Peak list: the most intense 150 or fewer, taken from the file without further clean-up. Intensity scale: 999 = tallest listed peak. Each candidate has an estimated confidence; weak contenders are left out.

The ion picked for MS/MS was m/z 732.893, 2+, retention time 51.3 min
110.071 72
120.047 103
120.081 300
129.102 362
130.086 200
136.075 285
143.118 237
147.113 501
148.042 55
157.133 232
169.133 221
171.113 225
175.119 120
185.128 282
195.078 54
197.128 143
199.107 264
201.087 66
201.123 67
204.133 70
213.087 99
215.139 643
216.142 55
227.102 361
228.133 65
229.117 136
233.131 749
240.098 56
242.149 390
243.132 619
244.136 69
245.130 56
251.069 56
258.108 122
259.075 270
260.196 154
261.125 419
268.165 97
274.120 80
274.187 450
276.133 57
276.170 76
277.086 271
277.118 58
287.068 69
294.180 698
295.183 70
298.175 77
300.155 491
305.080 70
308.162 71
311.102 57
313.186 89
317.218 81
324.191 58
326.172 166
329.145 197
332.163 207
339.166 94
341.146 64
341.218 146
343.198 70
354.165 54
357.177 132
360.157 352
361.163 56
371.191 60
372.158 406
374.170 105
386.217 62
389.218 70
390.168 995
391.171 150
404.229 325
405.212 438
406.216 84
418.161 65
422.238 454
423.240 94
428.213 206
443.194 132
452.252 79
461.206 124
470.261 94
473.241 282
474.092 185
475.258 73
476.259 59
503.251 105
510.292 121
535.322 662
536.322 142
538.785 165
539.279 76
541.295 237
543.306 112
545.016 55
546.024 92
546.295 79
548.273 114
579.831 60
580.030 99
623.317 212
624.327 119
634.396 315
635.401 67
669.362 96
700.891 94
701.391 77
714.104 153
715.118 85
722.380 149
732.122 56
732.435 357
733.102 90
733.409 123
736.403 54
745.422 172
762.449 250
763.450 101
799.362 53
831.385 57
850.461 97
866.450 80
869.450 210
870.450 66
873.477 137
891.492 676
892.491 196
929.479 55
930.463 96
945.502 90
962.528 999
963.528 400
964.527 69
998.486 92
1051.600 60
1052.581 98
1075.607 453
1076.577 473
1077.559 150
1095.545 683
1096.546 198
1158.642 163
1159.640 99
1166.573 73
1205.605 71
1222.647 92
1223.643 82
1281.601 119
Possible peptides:
1. LEM(+15.99)LAEQVLQFK (secure, 99%)
Modified residues: oxidation on M3
Chemical formula: C66H109N15O20S
Theoretical neutral mass: 1463.7694 Da
Intensity explained: 49%
Backbone bonds with an ion: 10 of 11
Residues the ladder does not order: L1-E2
Fragment assignments:
m/z 147.113: y1
m/z 294.180: y2
m/z 422.238: y3
m/z 535.322: y4
m/z 634.396: y5
m/z 762.449: y6
m/z 891.492: y7
m/z 962.528: y8
m/z 1075.607: y9
m/z 1222.647: y10
m/z 243.132: b2
m/z 390.168: b3
m/z 503.251: b4
m/z 831.385: b7
m/z 930.463: b8
m/z 129.102: y1-H2O
m/z 130.086: y1-NH3
m/z 276.170: y2-H2O
m/z 404.229: y3-H2O
m/z 405.212: y3-NH3
m/z 745.422: y6-NH3
m/z 873.477: y7-H2O
m/z 945.502: y8-NH3
m/z 1158.642: y10-CH4SO
m/z 326.172: b3-CH4SO
m/z 372.158: b3-H2O
m/z 510.292: b5-CH4SO
m/z 215.139: a2
m/z 475.258: a4
m/z 700.891: precursor-CH4SO++
m/z 329.145: int AEQ
m/z 332.163: int M(+15.99)LA
m/z 339.166: int EQV-H2O
m/z 341.218: int QVL
m/z 357.177: int EQV
m/z 389.218: int LQF
m/z 428.213: int AEQV
m/z 461.206: int EM(+15.99)LA
m/z 470.261: int EQVL
m/z 120.081: imm. F
m/z 216.142: a2 isotope
m/z 244.136: b2 isotope
m/z 295.183: y2 isotope
m/z 391.171: b3 isotope
m/z 406.216: y3-NH3 isotope
m/z 423.240: y3 isotope
m/z 536.322: y4 isotope
m/z 635.401: y5 isotope
m/z 701.391: precursor-CH4SO++ isotope
m/z 763.450: y6 isotope
m/z 892.491: y7 isotope
m/z 963.528: y8 isotope
m/z 964.527: y8 2nd isotope
m/z 1159.640: y10-CH4SO isotope
m/z 1223.643: y10 isotope

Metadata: The proteins underwent trypsin digestion. How were the spectra acquired? On Q Exactive, using HCD.